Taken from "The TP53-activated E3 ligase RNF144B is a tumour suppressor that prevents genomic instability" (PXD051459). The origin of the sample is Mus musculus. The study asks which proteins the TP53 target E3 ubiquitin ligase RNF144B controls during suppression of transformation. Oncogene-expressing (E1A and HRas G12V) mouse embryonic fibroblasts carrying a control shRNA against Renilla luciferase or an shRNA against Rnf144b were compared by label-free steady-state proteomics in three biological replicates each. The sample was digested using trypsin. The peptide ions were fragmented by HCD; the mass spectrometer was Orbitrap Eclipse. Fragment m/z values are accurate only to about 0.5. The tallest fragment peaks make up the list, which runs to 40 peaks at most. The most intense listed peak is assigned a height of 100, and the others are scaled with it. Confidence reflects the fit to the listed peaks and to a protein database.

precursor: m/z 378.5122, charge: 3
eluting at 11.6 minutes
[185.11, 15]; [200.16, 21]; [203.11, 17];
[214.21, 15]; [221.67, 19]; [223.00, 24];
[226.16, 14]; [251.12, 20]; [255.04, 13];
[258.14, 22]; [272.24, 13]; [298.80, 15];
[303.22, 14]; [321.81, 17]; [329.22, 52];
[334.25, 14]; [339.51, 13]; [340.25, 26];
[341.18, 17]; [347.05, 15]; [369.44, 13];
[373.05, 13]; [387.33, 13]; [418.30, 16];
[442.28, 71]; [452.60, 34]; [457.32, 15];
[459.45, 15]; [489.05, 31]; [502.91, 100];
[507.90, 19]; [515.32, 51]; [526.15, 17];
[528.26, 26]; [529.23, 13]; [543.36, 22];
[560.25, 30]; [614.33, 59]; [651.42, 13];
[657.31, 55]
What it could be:
1) DPQDYPDRK (98%)
Formula: C48H72N14O18
Theoretical neutral mass: 1132.5149 Da
Precursor mass error: -0.1 ppm
Intensity explained: 12%
Cleavages seen: 3 of 8
Neutral mass: 1132.515 Da
Residues whose order the peaks leave open: D1-Y5, R8-K9
Peak labels:
y4: 515.32
y4^2: 258.14
y3: 418.30
a2: 185.11
y2: 303.22